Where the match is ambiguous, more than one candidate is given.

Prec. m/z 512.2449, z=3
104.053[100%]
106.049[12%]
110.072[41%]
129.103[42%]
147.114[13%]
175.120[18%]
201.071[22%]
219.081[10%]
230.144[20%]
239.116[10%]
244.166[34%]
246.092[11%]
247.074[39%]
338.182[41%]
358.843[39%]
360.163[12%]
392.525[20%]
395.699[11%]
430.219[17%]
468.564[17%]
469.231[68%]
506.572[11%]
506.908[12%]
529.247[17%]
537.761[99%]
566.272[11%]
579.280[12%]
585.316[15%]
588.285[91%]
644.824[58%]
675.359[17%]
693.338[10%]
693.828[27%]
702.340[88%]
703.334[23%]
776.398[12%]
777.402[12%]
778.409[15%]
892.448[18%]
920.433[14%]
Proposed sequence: MDLTHFDSEGRAR (prob. 0.99)
Error: +8.7 ppm
Explained intensity: 76%
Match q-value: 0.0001
Precursor neutral mass: 1533.713 Da
Order not fixed by the main ion series: S8-E9, G10-A12
Interpreted peaks:
104.053[100%] = imm(M)
106.049[12%] = ?
110.072[41%] = imm(H)
129.103[42%] = ?
147.114[13%] = ?
175.120[18%] = y1
201.071[22%] = ?
219.081[10%] = a2
230.144[20%] = y4++
239.116[10%] = TH internal
244.166[34%] = ?
246.092[11%] = ?
247.074[39%] = b2
338.182[41%] = y6++
358.843[39%] = ?
360.163[12%] = b3
392.525[20%] = y10+++
395.699[11%] = y7++
430.219[17%] = y11+++
468.564[17%] = y12+++
469.231[68%] = y8++
506.572[11%] = parent-NH3+++
506.908[12%] = parent-NH3+++ isotope
529.247[17%] = y9-NH3++
537.761[99%] = y9++
566.272[11%] = ?
579.280[12%] = y10-H2O++
585.316[15%] = ?
588.285[91%] = y10++
644.824[58%] = y11++
675.359[17%] = y6
693.338[10%] = y12-H2O++
693.828[27%] = y12-NH3++
702.340[88%] = y12++
703.334[23%] = ?
776.398[12%] = ?
777.402[12%] = ?
778.409[15%] = ?
892.448[18%] = ?
920.433[14%] = y8-NH3

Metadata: Derived from Acididesulfobacillus acetoxydans. Recorded for this sample: strain: DSM 29876; material: cells; medium: anoxic basal medium with glycerol and yeast extract; time: mid-exponential phase; treatment: sulfate as electron acceptor (20 mM sulfate). Proteolysis: trypsin. MS instrument: Orbitrap Exploris 480 | fragmentation: HCD.